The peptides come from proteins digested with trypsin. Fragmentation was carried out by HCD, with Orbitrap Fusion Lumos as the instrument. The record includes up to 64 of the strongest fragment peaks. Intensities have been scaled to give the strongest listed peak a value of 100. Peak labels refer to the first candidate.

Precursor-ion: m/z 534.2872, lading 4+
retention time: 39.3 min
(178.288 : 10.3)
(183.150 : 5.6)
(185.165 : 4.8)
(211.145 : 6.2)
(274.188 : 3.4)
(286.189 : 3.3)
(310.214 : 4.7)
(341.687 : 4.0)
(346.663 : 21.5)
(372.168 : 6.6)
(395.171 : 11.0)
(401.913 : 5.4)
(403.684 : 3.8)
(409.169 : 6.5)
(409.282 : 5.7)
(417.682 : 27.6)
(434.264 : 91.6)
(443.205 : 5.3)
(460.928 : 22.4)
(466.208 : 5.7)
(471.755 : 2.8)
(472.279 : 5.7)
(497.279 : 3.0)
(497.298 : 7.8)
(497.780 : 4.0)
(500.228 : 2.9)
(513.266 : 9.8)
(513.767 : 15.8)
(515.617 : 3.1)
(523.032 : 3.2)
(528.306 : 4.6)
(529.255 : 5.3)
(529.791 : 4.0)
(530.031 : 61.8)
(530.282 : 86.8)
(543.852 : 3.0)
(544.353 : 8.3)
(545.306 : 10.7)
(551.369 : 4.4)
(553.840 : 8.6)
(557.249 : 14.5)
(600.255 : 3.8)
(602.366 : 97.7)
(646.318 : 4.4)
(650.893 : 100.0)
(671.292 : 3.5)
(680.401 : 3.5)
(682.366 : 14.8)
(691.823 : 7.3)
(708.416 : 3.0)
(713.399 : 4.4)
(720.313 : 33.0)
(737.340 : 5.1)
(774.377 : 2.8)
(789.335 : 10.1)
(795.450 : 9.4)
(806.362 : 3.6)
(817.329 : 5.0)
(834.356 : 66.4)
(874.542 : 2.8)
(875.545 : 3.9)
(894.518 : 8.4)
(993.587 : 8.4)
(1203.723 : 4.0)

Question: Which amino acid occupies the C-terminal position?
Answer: Lysine, written K.

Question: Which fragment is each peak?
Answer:
m/z 545.306: y5
m/z 682.366: y6
m/z 341.687: y6(2+)
m/z 795.450: y7
m/z 894.518: y8
m/z 993.587: y9
m/z 497.298: y9(2+)
m/z 553.840: y10(2+)
m/z 1203.723: y11
m/z 602.366: y11(2+)
m/z 401.913: y11(3+)
m/z 650.893: y12(2+)
m/z 434.264: y12(3+)
m/z 472.279: y13(3+)
m/z 372.168: b3
m/z 443.205: b4
m/z 500.228: b5
m/z 557.249: b6
m/z 720.313: b7
m/z 834.356: b8
m/z 417.682: b8(2+)
m/z 466.208: b9(2+)
m/z 817.329: b8-NH3
m/z 409.169: b8-NH3(2+)
m/z 529.255: a6
m/z 806.362: a8
m/z 530.031: p-NH3(4+)
m/z 183.150: PI-CO internal
m/z 211.145: PI internal
m/z 310.214: PIV internal
m/z 409.282: PIVV internal
m/z 530.282: p-NH3(4+)+i

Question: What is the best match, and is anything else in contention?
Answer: YAHAGGYNPPIVVIHGNQVK
Confidence: firm

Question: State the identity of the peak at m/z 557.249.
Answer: The peak at m/z 557.249 is the ion b6, which here means the first 6 residues (YAHAGG), charge 1+.

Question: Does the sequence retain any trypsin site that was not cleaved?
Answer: The peptide contains none.

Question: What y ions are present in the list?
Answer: y5, y6, y7, y8, y9, y10, y11, y12 and y13.

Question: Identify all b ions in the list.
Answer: b3, b4, b5, b6, b7, b8 and b9.